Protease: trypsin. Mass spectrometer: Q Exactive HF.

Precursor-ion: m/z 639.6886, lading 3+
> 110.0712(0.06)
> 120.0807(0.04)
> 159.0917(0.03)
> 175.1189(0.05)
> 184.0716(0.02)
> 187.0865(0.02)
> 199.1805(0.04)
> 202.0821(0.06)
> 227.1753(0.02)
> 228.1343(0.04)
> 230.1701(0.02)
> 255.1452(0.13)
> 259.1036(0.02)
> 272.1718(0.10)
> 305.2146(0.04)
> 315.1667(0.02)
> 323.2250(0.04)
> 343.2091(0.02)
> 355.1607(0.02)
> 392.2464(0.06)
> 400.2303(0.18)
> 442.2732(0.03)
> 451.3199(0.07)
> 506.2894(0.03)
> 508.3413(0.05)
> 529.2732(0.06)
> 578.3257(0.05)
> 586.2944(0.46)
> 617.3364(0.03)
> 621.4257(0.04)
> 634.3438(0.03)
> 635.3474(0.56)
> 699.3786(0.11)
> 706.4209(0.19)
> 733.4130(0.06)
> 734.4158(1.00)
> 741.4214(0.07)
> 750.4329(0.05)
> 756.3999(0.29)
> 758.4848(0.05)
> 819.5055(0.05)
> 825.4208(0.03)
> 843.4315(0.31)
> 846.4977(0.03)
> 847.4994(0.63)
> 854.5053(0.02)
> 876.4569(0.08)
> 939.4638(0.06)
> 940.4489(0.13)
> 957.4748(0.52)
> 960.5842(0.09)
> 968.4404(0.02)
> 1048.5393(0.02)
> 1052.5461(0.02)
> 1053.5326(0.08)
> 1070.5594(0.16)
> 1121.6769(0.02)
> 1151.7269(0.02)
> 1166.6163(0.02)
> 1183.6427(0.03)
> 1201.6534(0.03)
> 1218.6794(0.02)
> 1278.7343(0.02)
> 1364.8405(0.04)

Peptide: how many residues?
The peptide is 16 residues long.

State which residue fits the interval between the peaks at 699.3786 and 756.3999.
That is a gap of 57.0213, so it matches glycine (G) (residue mass 57.0215).

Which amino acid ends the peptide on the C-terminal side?
Arginine, symbol R.

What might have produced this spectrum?
#1 [+304.2071]-SWGVLLNSGIGEGAPR, 0.99

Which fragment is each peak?
imm. W = 159.0917, y1+ = 175.1189, int(NS-H2O) = 184.0716, int(LL-CO) = 199.1805, int(NS) = 202.0821, int(LL) = 227.1753, int(LN) = 228.1343, y2-NH3+ = 255.1452, int(NSG) = 259.1036, y2+ = 272.1718, tag ion = 305.2146, int(LNS) = 315.1667, y3+ = 343.2091, int(EGAP) = 355.1607, b1+ = 392.2464, y4+ = 400.2303, y5+ = 529.2732, b2+ = 578.3257, y6+ = 586.2944, b3-H2O+ = 617.3364, b3+ = 635.3474, y7+ = 699.3786, a4+ = 706.4209, b4+ = 734.4158, y8+ = 756.3999, a5+ = 819.5055, y9-H2O+ = 825.4208, y9+ = 843.4315, b5+ = 847.4994, y10-H2O+ = 939.4638, y10-NH3+ = 940.4489, y10+ = 957.4748, b6+ = 960.5842, y11-H2O+ = 1052.5461, y11-NH3+ = 1053.5326, y11+ = 1070.5594, y12-NH3+ = 1166.6163, y12+ = 1183.6427, b9-NH3+ = 1201.6534, b9+ = 1218.6794